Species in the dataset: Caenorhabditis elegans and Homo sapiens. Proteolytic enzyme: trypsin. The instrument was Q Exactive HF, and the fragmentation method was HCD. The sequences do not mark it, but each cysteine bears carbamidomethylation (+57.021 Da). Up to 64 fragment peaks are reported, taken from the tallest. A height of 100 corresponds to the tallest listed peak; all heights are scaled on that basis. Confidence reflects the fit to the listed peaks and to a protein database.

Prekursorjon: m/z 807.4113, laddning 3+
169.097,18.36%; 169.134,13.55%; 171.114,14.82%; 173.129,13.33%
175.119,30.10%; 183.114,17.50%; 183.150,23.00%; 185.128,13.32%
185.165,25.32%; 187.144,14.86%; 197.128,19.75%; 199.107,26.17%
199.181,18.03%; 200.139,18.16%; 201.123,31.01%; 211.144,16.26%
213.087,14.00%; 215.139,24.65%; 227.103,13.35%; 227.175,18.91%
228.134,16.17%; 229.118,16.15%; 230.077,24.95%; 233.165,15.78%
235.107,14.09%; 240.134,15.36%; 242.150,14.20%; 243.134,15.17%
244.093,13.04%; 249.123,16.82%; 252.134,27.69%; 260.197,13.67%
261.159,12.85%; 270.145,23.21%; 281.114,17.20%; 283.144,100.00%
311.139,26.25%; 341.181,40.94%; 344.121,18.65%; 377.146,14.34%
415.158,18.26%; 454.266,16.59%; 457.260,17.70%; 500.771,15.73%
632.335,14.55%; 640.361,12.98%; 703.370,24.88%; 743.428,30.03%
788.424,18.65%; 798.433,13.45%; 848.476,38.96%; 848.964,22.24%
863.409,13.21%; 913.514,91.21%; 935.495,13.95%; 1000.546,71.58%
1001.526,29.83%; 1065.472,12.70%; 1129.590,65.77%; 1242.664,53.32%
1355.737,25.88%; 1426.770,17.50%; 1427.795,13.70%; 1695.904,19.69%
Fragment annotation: internal AP at 169.10; internal PT-CO at 171.11; internal PI-CO at 183.15; internal AL at 185.13; internal PT at 199.11; internal LL-CO at 199.18; internal PI at 211.14; internal LE-CO at 215.14; internal LL at 227.18; internal ND at 230.08; internal LE at 243.13; internal APT-H2O at 252.13; internal APT at 270.15; a2 at 283.14; b2 at 311.14; internal APTA at 341.18; internal NDN at 344.12; internal FND at 377.15; internal NDNA at 415.16; internal PTAAL at 454.27; y8++ at 457.26; y9++ at 500.77; y5 at 632.34; y6 at 703.37; y7-H2O at 798.43; y16++ at 848.48; y8 at 913.51; y9 at 1000.55; b10 at 1065.47; y10 at 1129.59; y11 at 1242.66; y12 at 1355.74; y13 at 1426.77; y16 at 1695.90
Hits: {"YFNDNAPTAALLESPIAEEARK": "90%"}
Modifications: none; Molecular formula: C107H166N28O36; Error: +4.2 ppm; Cleavages seen: 10 of 21; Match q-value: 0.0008; Protein match: Reticulon-like protein (ret-1, G5EDI2); Organism: Caenorhabditis elegans; Cleavage: one end was not made by the enzyme; Order not fixed by the main ion series: Y1-F2, N3-A6, P7-A9, P15-I16, E18-K22